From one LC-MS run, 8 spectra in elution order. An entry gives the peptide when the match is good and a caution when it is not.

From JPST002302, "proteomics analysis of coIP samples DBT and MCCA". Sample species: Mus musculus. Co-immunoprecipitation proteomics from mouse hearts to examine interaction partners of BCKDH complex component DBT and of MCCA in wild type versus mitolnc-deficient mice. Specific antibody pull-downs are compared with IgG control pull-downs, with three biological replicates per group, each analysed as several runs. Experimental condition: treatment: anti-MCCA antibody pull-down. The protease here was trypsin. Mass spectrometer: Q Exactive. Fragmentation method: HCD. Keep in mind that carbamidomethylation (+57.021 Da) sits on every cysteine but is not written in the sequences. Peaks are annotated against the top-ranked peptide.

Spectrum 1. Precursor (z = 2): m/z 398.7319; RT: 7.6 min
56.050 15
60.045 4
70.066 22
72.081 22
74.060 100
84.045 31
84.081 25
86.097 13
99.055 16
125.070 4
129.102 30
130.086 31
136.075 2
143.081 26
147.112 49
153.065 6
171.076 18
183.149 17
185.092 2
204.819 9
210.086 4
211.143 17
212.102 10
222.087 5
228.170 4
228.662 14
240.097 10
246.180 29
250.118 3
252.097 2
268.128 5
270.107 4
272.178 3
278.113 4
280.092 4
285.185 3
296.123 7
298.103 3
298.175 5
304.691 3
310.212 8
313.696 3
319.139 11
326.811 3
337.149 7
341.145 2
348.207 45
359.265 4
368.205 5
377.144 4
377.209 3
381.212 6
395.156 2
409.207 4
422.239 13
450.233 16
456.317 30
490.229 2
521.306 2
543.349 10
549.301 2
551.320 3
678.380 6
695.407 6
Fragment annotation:
y1 +K 147.112
y2 +V 246.180
y3 +L 359.265
y4 +P 456.317
y4++ 228.662
b3 +(+26.02)-AGD 270.107
b4 +A 341.145
y1-H2O 129.102
y1-NH3 130.086
y2-H2O 228.170
b3-H2O 252.097
PLV internal 310.212
imm(P) 70.066
imm(V) 72.081
imm(K-NH3) 84.081
imm(L/I) 86.097
Best match: (+26.02)-AGDAPLVK
Confidence in the match: 85%
Cleavages seen: 5 of 7

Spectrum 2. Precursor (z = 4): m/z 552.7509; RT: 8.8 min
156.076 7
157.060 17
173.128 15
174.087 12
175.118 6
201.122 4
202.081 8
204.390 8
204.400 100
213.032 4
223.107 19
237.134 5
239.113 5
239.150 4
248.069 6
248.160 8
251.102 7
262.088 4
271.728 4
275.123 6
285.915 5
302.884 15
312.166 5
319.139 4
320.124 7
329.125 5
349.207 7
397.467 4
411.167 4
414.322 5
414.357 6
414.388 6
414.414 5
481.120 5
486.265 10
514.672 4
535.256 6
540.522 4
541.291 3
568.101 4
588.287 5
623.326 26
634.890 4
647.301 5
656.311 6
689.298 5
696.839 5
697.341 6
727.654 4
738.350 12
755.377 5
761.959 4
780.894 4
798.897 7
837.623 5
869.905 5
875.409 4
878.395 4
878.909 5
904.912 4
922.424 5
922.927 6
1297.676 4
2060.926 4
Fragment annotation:
y2 +TK 248.160
y3 +T 349.207
y4 +H 486.265
y5 +H 623.326
y5++ 312.166
y6 +N(+0.98) 738.350
y7 +H 875.409
y11++ 656.311
y13++ +VV 755.377
y14++ +S 798.897
y15++ +C 878.909
y16++ +S 922.424
b2 +NS 202.081
y11-H2O++ 647.301
y12-H2O++ 696.839
y15-H2O++ 869.905
a2 174.087
y12-H2O++ iso1 697.341
y16++ iso1 922.927
Best match: NSYSCSVVHEGLHN(+0.98)HHTTK
Confidence in the match: 99%
Cleavages seen: 12 of 18

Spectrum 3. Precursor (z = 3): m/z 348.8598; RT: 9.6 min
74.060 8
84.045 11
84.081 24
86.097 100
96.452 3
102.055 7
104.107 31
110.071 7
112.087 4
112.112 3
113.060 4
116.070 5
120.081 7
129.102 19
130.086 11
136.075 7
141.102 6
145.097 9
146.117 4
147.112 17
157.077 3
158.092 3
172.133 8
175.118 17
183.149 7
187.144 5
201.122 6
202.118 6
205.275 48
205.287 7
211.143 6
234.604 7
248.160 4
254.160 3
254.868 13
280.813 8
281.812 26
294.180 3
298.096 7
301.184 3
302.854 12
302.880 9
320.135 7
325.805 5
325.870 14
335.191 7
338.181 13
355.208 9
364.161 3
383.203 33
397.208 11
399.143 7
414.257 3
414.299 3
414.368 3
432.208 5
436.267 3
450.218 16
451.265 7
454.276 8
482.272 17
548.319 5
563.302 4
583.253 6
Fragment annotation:
y1 +K 147.112
y1++ 74.060
y2 +T 248.160
y3 +S 335.191
y4 +D 450.218
y5 +L 563.302
b2 +(+26.02)-RA 254.160
b3 +E 383.203
b4 +V 482.272
y1-H2O 129.102
y1-NH3 130.086
y2-NH3++ 116.070
y4-H2O 432.208
a3 355.208
a4 454.276
imm(E-H2O) 84.045
imm(K-NH3) 84.081
imm(L/I) 86.097
imm(E) 102.055
imm(R-NH3) 112.087
Best match: (+26.02)-RAEVLDSTK
Confidence in the match: 80%

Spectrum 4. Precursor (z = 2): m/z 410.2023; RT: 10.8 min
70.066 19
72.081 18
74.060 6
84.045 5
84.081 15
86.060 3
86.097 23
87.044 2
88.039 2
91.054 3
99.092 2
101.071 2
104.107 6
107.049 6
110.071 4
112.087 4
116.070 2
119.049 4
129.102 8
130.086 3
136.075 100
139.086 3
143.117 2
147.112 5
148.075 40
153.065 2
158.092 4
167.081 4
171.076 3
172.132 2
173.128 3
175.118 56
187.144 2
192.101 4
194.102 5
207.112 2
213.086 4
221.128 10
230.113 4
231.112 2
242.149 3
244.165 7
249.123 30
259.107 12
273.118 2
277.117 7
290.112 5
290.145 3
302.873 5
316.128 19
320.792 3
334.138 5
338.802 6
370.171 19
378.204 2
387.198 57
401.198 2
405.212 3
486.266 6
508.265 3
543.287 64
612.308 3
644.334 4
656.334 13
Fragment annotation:
y1 +R 175.118
y2 +D 290.145
y3 +P 387.198
y4 +V 486.266
y5 +G 543.287
y6 +P(+15.99) 656.334
b2 +YP(+15.99) 277.117
b3 +G 334.138
y1-NH3 158.092
y2-NH3 273.118
y3-NH3 370.171
b2-H2O 259.107
b3-H2O 316.128
a2 249.123
p-H2O++ 401.198
P(+15.99)G internal 171.076
PD internal 213.086
imm(P) 70.066
imm(V) 72.081
imm(D) 88.039
imm(R-NH3) 112.087
imm(Y) 136.075
Best match: YP(+15.99)GVPDR
Confidence in the match: 90%
Cleavages seen: 6 of 6

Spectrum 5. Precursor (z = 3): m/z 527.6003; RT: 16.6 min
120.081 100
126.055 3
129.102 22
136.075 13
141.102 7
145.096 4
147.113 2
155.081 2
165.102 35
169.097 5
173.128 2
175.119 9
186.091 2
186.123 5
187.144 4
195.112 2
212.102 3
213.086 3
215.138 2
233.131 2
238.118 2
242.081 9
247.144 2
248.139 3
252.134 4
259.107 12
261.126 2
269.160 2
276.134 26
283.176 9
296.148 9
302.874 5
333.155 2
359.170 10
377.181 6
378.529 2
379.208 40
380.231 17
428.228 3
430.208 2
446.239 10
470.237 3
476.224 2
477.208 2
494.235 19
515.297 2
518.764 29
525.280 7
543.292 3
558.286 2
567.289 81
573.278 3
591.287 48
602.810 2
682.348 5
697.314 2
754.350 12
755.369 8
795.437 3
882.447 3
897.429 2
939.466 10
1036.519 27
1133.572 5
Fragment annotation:
y1 +R 175.119
y3 +GF 379.208
y4 +N(+0.98) 494.235
y5 +P 591.287
y5++ 296.148
y6 +Y 754.350
y7 +K 882.447
y8 +G 939.466
y8++ 470.237
y9 +P 1036.519
y9++ 518.764
y10 +P 1133.572
y10++ 567.289
y11++ +A 602.810
b2 +FQ 276.134
b3 +T 377.181
y4-H2O 476.224
y4-NH3 477.208
b2-NH3 259.107
b3-H2O 359.170
b4-H2O 430.208
a2 248.139
AP-CO internal 141.102
PG internal 155.081
AP internal 169.097
GK internal 186.123
PP internal 195.112
PN(+0.98) internal 213.086
PPG internal 252.134
PGK internal 283.176
PPGK internal 380.231
PGKY internal 446.239
PPGKY internal 543.292
imm(F) 120.081
imm(Y) 136.075
Best match: FQTAPPGKYPN(+0.98)GFR
Confidence in the match: 99%
Cleavages seen: 11 of 13

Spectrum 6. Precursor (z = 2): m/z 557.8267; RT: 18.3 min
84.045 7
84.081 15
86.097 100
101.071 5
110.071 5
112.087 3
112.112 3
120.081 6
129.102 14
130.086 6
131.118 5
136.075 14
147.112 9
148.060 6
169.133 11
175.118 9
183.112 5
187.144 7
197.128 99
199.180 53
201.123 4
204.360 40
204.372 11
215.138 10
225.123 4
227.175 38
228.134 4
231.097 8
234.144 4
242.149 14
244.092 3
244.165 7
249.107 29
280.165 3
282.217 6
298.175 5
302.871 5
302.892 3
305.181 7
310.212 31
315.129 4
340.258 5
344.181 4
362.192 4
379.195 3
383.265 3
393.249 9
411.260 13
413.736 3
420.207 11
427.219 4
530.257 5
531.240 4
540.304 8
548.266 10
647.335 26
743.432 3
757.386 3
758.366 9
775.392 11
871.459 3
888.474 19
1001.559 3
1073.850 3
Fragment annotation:
y1 +K 147.112
y2 +S 234.144
y4 +AS(+27.99) 420.207
y5 +Q 548.266
y6 +V 647.335
y7 +Q 775.392
y8 +L 888.474
y9 +L 1001.559
b2 +LL 227.175
b3 +L 340.258
y1-H2O 129.102
y1-NH3 130.086
y5-H2O 530.257
y5-NH3 531.240
y7-H2O 757.386
y7-NH3 758.366
y7-H2O++ 379.195
a2 199.180
QV internal 228.134
LQ internal 242.149
QAS(+27.99) internal 315.129
imm(Q-NH3) 84.045
imm(K-NH3) 84.081
imm(L/I) 86.097
imm(Q) 101.071
Best match: LLLQVQAS(+27.99)SK
Confidence in the match: 85%
Cleavages seen: 8 of 9

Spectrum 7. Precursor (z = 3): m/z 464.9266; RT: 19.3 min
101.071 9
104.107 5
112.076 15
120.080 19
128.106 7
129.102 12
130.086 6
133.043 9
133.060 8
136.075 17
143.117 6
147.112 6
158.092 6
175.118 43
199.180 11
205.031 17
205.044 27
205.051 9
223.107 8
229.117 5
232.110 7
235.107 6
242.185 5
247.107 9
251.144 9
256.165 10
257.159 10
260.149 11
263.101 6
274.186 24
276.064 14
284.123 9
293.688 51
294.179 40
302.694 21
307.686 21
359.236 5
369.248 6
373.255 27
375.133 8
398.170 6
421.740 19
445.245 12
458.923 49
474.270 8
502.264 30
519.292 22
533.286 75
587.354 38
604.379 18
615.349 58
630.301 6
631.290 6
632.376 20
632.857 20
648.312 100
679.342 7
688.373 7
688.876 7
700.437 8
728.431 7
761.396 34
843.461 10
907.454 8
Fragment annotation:
y1 +R 175.118
y2 +V 274.186
y3 +V 373.255
y4 +C 533.286
y5 +D 648.312
y6 +I 761.396
y10++ 632.857
b4 519.292
b4++ 260.149
b5 +I 632.376
y1-NH3 158.092
y2-NH3 257.159
y5-H2O 630.301
y5-NH3 631.290
b3-NH3 445.245
b4-NH3 502.264
b4-H2O++ 251.144
b5-NH3 615.349
b5-H2O++ 307.686
b6-NH3 728.431
b7-NH3 843.461
b7-H2O++ 421.740
a1 101.071
a5 604.379
p-H2O+++ 458.923
ID internal 229.117
DC internal 276.064
DCV internal 375.133
imm(C(cam)) 133.043
imm(Y) 136.075
Best match: QYK(+42.05)GIIDCVVR
Confidence in the match: 85%
Cleavages seen: 8 of 10

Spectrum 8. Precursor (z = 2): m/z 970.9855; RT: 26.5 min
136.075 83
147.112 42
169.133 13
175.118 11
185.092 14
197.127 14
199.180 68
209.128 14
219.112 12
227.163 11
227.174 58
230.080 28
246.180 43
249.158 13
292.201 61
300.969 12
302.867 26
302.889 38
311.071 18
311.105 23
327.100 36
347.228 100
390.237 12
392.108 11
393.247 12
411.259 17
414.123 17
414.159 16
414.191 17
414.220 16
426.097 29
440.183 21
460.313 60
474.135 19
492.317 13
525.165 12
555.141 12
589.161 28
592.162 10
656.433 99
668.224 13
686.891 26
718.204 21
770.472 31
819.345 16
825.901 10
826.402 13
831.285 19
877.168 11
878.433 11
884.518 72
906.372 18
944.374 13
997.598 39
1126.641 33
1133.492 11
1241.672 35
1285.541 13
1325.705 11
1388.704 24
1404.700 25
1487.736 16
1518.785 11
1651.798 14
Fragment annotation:
y1 +K 147.112
y2 +V 246.180
y3 +T 347.228
y4 +L 460.313
y6 +PV 656.433
y7 +N 770.472
y8 +N 884.518
y9 +I 997.598
y10 +E 1126.641
y11 +D 1241.672
y12 +M(+31.99) 1404.700
b2 +IL 227.174
b3 +Y 390.237
b7 944.374
b10 +INN 1285.541
y13-CH4SO 1487.736
a2 199.180
PV-CO internal 169.133
PV internal 197.127
M(+15.99)M(+31.99) internal 311.071
YM(+15.99) internal 311.105
PVLT internal 411.259
M(+15.99)M(+31.99)D internal 426.097
YM(+15.99)M(+31.99) internal 474.135
M(+15.99)M(+31.99)DE internal 555.141
YM(+15.99)M(+31.99)D internal 589.161
imm(Y) 136.075
Best match: ILYM(+15.99)M(+31.99)DEINNPVLTVK
Confidence in the match: 90%
Cleavages seen: 13 of 15